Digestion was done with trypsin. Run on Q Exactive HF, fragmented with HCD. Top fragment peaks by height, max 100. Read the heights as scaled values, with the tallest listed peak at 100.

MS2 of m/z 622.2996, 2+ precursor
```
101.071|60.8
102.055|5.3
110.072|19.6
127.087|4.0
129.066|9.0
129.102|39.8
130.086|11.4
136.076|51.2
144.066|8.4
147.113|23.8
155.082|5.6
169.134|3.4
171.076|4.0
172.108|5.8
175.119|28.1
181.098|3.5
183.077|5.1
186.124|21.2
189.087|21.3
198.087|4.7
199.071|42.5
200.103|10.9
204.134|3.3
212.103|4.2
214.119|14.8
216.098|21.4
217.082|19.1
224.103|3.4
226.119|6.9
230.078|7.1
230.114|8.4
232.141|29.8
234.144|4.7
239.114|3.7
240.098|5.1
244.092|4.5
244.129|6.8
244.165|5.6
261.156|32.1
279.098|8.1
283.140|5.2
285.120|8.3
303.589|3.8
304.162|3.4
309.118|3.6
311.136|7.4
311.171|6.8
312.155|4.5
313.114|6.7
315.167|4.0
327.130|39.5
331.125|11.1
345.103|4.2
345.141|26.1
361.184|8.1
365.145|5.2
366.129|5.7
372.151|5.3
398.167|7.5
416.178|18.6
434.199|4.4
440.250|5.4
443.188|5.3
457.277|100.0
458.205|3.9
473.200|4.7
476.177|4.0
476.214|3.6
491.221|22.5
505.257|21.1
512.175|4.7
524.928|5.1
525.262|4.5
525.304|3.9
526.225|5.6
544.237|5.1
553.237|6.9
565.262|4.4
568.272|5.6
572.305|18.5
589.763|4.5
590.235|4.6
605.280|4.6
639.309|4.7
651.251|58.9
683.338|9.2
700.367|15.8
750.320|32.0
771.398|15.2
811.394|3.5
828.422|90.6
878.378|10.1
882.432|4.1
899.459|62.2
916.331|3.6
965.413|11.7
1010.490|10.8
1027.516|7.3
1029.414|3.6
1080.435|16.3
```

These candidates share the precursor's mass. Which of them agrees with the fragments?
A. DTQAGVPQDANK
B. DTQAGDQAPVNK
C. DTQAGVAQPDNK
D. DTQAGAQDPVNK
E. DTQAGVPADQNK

D; DTQAGAQDPVNK. A count of matched b and y ions gives 10 for A, 11 for B, 10 for C, 14 for D and 10 for E.

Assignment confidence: 99%
Labelled peaks: {"Imm-Q": 101.071, "int AG": 129.066, "y1-H2O+": 129.102, "y1-NH3+": 130.086, "y1+": 147.113, "int QA-CO": 172.108, "int VN-CO": 186.124, "a2+": 189.087, "b2-H2O+": 199.071, "int QA": 200.103, "int TQ-H2O": 212.103, "int VN": 214.119, "int QD-CO": 216.098, "b2+": 217.082, "int TQ": 230.114, "int QD": 244.092, "y2-NH3+": 244.129, "y2+": 261.156, "int PVN": 311.171, "int DPV": 312.155, "b3-H2O+": 327.130, "b3+": 345.141, "int GAQD": 372.151, "b4-H2O+": 398.167, "b4+": 416.178, "y4-NH3+": 440.250, "y4+": 457.277, "b5+": 473.200, "y10-H2O++": 505.257, "b6-H2O+": 526.225, "b6+": 544.237, "y5+": 572.305, "y6-NH3+": 683.338, "y6+": 700.367, "y7+": 771.398, "y8-NH3+": 811.394, "y8+": 828.422, "y9-NH3+": 882.432, "y9+": 899.459, "y10-NH3+": 1010.490, "y10+": 1027.516}